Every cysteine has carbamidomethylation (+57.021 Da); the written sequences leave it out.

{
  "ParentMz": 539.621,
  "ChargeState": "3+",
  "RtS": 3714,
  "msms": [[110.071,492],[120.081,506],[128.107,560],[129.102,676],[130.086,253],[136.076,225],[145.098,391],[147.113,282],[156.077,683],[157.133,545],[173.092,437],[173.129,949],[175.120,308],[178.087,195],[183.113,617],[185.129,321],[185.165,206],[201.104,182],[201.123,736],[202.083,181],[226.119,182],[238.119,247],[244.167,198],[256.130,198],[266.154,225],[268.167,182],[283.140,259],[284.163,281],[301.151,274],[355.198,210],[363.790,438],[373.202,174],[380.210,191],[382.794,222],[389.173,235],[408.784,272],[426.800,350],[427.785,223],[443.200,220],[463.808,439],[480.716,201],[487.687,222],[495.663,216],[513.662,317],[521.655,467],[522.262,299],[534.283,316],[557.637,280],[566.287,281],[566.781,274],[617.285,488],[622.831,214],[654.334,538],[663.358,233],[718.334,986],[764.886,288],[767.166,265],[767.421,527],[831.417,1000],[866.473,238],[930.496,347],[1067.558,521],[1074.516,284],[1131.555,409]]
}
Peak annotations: y1+ +H (156.077), y5+ (617.285), y6+ +T (718.334), y7+ +L (831.417), y8+ +V (930.496), y10+ +GS (1074.516), y11+ +G (1131.555), y11++ (566.287), y12++ +L (622.831), b2+ +VT (201.123), b4+ +TA (373.202), y6-CH4SO+ (654.334), y7-CH4SO+ (767.421), y11-CH4SO+ (1067.558), y11-CH4SO++ (534.283), b2-H2O+ (183.113), b3-H2O+ (284.163), b4-H2O+ (355.198), a2+ (173.129), internal-GGS (202.083), internal-GGSV (301.151), imm(H) (110.071)
Proposed sequence: VTTALGGSVLTGRTM[Oxidation]H
How sure: high, 99%
Monoisotopic mass: 1615.8352 Da
Matched intensity: 46%
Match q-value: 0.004
From protein: GATOR2 complex protein WDR24 (WDR24, Q96S15)
Position in protein: 7-22
Measured neutral mass: 1615.841 Da

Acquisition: Taxon: Homo sapiens. Conditions of this sample: strain: HEK293T; material: cells; genotype: HA-AKT1 overexpression; time: 48 h post transfection; extract: HA immunoprecipitation, AKT1 gel band. The peptides come from proteins digested with trypsin. MS2 spectra: HCD, acquired on Orbitrap Fusion Lumos.